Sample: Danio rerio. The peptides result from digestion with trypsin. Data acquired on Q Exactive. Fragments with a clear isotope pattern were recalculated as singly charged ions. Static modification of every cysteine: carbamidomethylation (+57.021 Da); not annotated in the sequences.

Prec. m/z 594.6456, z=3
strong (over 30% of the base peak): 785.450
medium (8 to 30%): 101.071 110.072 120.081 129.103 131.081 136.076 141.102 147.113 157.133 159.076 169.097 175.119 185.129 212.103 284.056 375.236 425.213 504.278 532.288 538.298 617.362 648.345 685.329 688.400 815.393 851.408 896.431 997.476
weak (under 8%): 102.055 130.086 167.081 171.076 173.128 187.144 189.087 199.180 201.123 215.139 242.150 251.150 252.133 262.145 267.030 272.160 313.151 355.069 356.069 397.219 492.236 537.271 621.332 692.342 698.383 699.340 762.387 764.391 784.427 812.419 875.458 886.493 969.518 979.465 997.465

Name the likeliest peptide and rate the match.
1. TSVHIM(+15.99)PNTPAIELSR, probability 99%

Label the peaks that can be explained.
175.119: y1
375.236: y3
504.278: y4
617.362: y5
688.400: y6
785.450: y7
886.493: y8
189.087: b2
425.213: b4
538.298: b5
685.329: b6
896.431: b8
997.476: b9
171.076: b2-H2O
621.332: b6-CH4SO
979.465: b9-H2O
397.219: a4
141.102: PA-CO internal
157.133: AI-CO internal
169.097: PA internal
173.128: LS-CO internal
185.129: AI internal
201.123: LS internal
212.103: PN internal
251.150: HI internal
313.151: PNT internal
102.055: imm(E)
110.072: imm(H)

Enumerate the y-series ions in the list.
y1, y3, y4, y5, y6, y7 and y8.